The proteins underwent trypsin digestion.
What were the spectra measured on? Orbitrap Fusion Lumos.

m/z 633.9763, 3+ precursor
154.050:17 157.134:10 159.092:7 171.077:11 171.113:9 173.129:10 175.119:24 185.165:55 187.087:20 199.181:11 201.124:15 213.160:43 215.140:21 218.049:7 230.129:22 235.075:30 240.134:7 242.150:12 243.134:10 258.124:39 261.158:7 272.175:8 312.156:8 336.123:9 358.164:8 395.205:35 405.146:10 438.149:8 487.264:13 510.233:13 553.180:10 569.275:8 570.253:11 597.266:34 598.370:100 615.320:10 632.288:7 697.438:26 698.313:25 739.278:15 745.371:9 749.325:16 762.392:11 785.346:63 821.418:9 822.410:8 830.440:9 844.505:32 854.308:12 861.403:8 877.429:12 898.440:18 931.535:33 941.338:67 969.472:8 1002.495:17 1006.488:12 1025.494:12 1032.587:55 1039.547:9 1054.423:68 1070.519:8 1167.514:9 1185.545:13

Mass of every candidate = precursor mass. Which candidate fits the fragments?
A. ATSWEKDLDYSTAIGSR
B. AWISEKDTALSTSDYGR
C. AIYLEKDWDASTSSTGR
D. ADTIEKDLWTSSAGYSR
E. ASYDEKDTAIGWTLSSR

The answer is B.

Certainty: 99%
Identified fragments: 785.35 [y7], 258.12 [b2], 395.21 [y3], 597.27 [y5], 698.31 [y6], 175.12 [y1], 230.13 [a2], 898.44 [y8], 1002.50 [b9], 510.23 [y4], 1185.55 [y11], 336.12 [internal DYG], 969.47 [y9], 569.28 [b5-18], 1070.52 [y10], 159.09 [imm. W]